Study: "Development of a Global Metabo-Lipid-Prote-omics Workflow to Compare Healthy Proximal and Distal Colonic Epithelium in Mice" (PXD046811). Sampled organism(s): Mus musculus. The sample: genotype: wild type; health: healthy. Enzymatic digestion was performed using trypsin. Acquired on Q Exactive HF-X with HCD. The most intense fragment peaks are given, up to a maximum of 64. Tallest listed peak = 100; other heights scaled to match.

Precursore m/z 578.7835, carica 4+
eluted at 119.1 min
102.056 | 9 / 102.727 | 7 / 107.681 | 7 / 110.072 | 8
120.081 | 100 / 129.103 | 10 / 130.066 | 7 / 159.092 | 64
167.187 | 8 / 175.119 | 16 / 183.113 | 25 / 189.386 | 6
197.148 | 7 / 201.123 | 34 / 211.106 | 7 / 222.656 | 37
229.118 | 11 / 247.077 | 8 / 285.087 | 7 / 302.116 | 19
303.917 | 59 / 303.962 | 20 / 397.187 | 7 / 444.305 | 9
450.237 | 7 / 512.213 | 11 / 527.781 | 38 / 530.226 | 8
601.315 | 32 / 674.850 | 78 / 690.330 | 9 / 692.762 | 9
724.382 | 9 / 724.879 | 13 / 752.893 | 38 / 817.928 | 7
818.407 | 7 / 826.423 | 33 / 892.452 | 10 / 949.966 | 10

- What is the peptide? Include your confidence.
  EVWDMFGVFFFNHPDLRR
Assignment confidence: 99%

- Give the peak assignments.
  102.056 = a1, 110.072 = immonium H, 120.081 = immonium F, 159.092 = immonium W, 175.119 = y1, 201.123 = a2, 211.106 = b2-H2O, 222.656 = y3++, 229.118 = b2, 247.077 = int. DM, 302.116 = int. WD, 397.187 = b3-H2O, 444.305 = y3, 450.237 = y10+++, 512.213 = b4-H2O, 527.781 = y8++, 530.226 = b4, 601.315 = y9++, 674.850 = y10++, 724.382 = y11++, 724.879 = y11++ 13C, 752.893 = y12++, 826.423 = y13++

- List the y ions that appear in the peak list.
  y1, y3, y8, y9, y10, y11, y12 and y13.